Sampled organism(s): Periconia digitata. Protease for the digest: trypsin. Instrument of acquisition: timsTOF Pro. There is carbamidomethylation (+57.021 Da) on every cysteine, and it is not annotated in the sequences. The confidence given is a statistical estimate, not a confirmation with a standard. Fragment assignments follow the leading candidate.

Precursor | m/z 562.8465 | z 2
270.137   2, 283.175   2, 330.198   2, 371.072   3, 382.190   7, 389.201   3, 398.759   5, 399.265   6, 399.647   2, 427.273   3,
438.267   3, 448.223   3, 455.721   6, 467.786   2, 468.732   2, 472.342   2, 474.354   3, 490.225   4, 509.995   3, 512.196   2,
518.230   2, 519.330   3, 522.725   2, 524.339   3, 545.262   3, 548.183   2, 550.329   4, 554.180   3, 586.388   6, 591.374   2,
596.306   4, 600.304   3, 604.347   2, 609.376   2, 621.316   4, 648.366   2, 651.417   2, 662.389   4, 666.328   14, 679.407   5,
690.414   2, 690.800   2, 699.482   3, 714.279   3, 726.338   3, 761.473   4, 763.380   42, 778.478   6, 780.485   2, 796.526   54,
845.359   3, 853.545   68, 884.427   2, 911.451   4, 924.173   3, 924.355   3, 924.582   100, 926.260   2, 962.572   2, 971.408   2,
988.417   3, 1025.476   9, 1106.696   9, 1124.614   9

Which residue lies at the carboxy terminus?
That is lysine (K).

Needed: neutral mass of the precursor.
By the relation M = (m/z − 1.00728) × 2, M is 1123.678 Da.

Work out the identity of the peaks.
472.342 -> y4, 586.388 -> y5 +N, 699.482 -> y6 +L, 796.526 -> y7 +P, 398.759 -> y7 2+, 853.545 -> y8 +G, 427.273 -> y8 2+, 924.582 -> y9 +A, 519.330 -> y10 2+ +L, 438.267 -> internal-PLNL

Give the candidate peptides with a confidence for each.
1. SLAGPLNLLVK [99%]

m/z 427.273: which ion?
mz=427.273; ion=y8 2+; description=the last 8 residues (GPLNLLVK), charge 2+

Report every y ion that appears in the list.
y4, y5, y6, y7, y8, y9 and y10.

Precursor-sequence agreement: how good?
-16.0 ppm, based on a calculated m/z of 562.8555.